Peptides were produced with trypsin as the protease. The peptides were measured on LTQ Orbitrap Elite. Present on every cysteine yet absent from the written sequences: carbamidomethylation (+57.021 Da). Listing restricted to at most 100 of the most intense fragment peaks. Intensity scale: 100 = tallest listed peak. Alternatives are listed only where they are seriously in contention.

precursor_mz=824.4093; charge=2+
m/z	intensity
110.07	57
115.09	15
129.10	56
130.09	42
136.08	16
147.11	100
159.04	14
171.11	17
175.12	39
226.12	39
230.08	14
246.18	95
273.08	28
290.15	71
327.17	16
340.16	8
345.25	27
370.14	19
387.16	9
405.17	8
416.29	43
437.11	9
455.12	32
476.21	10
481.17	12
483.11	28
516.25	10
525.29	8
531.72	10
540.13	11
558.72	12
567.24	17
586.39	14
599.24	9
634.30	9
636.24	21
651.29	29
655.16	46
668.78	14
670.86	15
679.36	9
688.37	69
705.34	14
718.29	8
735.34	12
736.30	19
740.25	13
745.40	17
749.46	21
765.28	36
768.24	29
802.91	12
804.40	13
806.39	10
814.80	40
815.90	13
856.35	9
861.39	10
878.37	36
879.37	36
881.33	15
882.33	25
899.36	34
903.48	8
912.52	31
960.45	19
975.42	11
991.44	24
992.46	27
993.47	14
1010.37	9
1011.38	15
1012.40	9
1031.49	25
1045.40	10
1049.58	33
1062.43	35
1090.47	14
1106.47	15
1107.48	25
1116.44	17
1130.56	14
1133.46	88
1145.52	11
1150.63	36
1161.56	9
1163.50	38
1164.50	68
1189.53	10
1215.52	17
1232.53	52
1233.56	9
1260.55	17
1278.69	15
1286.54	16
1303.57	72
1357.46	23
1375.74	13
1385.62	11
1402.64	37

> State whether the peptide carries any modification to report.
Yes, the peptide carries carbamylation on the N-terminus.

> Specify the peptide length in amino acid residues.
Number of residues: 14.

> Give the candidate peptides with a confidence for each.
* [Carbamyl]-DNPQTHYYAVAVVK (very likely, 85%)

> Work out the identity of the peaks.
immonium H = 110.07, y1-H2O = 129.10, y1-NH3 = 130.09, immonium Y = 136.08, y1 = 147.11, b1 = 159.04, internal AV = 171.11, internal PQ = 226.12, y2 = 246.18, b2 = 273.08, internal PQT = 327.17, internal NPQ = 340.16, y3 = 345.25, b3 = 370.14, y4 = 416.29, b4-NH3 = 481.17, y9++ = 525.29, b8++ = 531.72, b9-NH3++ = 558.72, b9++ = 567.24, y6 = 586.39, b5 = 599.24, y12-H2O++ = 679.36, y12++ = 688.37, b6-H2O = 718.29, b6 = 736.30, y13++ = 745.40, y7 = 749.46, precursor-NH3++ = 815.90, b7-NH3 = 882.33, b7 = 899.36, y8 = 912.52, b8-NH3 = 1045.40, y9 = 1049.58, b8 = 1062.43, b9-NH3 = 1116.44, b9 = 1133.46, y10 = 1150.63, b10-NH3 = 1215.52, b10 = 1232.53, y11 = 1278.69, b11-NH3 = 1286.54, b11 = 1303.57, y12 = 1375.74, b12-NH3 = 1385.62, b12 = 1402.64

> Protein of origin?
Serotransferrin (TF, Q29443, Bos taurus), residues 107 to 120.